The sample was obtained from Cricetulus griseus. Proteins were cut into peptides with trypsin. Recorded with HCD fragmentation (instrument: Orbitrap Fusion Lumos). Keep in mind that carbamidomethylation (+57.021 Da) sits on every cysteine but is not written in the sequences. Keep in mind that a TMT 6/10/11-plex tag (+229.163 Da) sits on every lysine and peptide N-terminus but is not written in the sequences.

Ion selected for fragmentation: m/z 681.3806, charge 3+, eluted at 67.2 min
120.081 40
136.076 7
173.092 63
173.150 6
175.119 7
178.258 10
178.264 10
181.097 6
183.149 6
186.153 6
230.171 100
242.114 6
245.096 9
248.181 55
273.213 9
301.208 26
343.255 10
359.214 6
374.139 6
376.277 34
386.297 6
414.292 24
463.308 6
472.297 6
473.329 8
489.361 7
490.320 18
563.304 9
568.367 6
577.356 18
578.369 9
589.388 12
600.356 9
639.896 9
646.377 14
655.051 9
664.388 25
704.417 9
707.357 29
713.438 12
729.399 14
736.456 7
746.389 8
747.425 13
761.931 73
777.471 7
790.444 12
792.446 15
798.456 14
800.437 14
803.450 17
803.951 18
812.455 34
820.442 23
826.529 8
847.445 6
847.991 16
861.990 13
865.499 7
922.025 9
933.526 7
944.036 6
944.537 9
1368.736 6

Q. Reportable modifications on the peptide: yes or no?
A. Negative.

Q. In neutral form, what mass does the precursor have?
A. 2041.120 Da, which is the difference m/z − 1.00728 multiplied by 3.

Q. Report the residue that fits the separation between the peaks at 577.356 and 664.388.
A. With a residue mass of 87.032, serine (S) matches the gap of 87.032.

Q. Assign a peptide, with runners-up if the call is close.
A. ALYSLGSKEDTVFGP
Reliability: 99%

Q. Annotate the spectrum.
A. [(173.092, "y2"), (301.208, "b1"), (414.292, "b2"), (577.356, "b3"), (664.388, "b4"), (777.471, "b5"), (639.896, "b8 2+"), (704.417, "b9 2+"), (761.931, "b10 2+"), (812.455, "b11 2+"), (861.990, "b12 2+"), (646.377, "b4-H2O"), (803.450, "b11-H2O 2+"), (273.213, "a1"), (386.297, "a2"), (120.081, "Imm-F"), (136.076, "Imm-Y"), (230.171, "whole tag"), (803.951, "b11-H2O 2+ M+1")]

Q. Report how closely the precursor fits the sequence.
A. Theoretical m/z 681.3785; mass error +3.0 ppm.

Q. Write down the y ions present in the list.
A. y2.

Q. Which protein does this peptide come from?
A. ADP-ribosylhydrolase ARH1 (Adprh, A0A3L7HTA8), residues 348 to 362; the same sequence is also encoded elsewhere (other genes: 1).

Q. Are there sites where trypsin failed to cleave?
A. Cleavage did not occur after K8; the total is 1.